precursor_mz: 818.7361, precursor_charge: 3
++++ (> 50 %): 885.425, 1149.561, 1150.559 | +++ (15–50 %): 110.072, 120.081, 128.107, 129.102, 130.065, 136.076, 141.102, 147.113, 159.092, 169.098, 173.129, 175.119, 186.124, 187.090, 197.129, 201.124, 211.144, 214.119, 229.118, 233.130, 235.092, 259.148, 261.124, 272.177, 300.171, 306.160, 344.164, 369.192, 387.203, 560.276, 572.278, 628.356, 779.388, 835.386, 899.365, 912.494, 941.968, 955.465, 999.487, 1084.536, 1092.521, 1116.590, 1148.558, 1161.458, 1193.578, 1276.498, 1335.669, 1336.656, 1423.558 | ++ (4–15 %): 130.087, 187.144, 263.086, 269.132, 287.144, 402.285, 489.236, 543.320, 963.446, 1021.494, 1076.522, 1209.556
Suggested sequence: [+42.0106]-IMGLDLPDGGHLTHGYMSDVKR, 0.85
PTMs: acetylation on the N-terminus
Formula: C106H168N30O33S2
Calculated mass: 2453.1832 Da
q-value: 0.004
Protein: Serine hydroxymethyltransferase, mitochondrial (SHMT2, P34897)
Location: 161-182
Taxon: Homo sapiens
Stretches of unproven order: I1-M2, P7-D8, G9-H11, G15-D19, V20-K21
Explained peaks:
110.072: imm(H)
128.107: a1
136.076: imm(Y)
175.119: y1
259.148: a2
269.132: b2-H2O
287.144: b2
344.164: b3
402.285: y3
572.278: b5
779.388: y14++
885.425: y16++
941.968: y17++
955.465: y8
999.487: y18++
1084.536: y20++
1092.521: y9
1148.558: b11
1193.578: y10

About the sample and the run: The specimen is from Homo sapiens. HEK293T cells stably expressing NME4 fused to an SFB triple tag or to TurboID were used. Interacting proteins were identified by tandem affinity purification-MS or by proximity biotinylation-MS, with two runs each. Experimental condition: strain: HEK293T; material: cells; treatment: bait: NME4. Protease: trypsin. MS2 spectra: HCD, acquired on Q Exactive HF.